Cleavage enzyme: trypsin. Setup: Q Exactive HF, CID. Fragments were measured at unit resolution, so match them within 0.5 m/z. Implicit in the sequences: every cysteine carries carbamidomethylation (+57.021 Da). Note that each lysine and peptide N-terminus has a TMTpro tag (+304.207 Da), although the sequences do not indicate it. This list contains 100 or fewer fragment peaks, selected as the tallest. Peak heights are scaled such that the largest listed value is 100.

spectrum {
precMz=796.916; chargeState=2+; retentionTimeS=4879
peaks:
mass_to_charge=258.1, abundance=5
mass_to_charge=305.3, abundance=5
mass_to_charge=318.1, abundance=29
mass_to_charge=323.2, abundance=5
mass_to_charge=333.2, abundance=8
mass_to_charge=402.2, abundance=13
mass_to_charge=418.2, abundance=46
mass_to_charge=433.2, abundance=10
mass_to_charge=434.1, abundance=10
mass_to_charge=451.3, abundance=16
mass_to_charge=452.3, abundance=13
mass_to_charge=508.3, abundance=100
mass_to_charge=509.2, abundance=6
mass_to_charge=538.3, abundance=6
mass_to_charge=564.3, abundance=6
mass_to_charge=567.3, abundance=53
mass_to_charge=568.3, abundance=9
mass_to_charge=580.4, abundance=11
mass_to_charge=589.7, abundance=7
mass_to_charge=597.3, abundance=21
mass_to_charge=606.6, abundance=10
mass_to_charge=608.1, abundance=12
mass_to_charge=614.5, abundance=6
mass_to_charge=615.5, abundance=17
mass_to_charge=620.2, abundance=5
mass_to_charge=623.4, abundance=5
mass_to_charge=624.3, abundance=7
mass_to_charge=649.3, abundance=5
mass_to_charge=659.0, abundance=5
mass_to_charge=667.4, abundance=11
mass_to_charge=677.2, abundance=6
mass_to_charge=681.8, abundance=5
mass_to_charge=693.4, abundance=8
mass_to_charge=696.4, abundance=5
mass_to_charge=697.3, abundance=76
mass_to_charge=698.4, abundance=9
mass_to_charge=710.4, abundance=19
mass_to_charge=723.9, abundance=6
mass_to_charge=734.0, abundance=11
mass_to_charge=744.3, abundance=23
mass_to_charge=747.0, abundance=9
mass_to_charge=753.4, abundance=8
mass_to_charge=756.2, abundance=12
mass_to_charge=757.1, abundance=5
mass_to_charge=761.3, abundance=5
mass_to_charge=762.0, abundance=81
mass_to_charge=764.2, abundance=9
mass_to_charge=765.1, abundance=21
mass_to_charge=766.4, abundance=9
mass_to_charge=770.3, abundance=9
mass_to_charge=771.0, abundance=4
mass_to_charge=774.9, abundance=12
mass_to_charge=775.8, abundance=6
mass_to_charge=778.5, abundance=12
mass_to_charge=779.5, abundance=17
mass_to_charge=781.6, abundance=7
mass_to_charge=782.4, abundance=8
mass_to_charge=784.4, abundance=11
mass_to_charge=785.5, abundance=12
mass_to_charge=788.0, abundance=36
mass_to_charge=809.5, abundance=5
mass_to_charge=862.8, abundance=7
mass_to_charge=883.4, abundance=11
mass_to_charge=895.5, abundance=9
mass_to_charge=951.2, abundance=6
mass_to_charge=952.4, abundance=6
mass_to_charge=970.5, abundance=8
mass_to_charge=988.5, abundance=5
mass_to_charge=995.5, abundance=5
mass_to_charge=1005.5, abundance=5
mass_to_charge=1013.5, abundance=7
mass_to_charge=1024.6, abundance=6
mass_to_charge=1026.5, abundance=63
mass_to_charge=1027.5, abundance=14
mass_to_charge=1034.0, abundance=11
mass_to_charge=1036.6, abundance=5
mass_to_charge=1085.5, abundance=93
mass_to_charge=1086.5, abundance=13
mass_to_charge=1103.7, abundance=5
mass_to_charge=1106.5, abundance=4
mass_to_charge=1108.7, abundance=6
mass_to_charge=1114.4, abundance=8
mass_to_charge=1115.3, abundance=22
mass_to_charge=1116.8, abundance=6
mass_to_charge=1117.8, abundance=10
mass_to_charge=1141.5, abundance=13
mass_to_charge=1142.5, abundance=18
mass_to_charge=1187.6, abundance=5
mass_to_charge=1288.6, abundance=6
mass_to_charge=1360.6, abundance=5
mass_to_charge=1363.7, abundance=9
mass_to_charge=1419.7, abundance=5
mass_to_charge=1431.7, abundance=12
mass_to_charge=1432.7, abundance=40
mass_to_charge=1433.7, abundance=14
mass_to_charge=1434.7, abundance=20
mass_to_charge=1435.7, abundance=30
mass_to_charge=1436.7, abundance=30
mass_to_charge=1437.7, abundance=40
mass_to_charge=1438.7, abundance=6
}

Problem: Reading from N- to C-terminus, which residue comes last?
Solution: Lysine, symbol K.

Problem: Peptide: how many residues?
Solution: Residue count: 9.

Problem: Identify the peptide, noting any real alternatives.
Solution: FDGCVSDGK
Est. probability: 0.99

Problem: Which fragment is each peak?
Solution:
- y1, 451.3
- y2, 508.3
- y2 isotope, 509.2
- b2, 567.3
- b2 isotope, 568.3
- y3, 623.4
- b3, 624.3
- y4-NH3, 693.4
- y4, 710.4
- b4-H2O, 766.4
- b4, 784.4
- precursor-H2O++, 788.0
- y5, 809.5
- b5, 883.4
- b6, 970.5
- y7, 1026.5
- y7 isotope, 1027.5
- b7, 1085.5
- b7 isotope, 1086.5
- y8, 1141.5
- b8, 1142.5

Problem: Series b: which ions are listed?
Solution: b2, b3, b4, b5, b6, b7 and b8.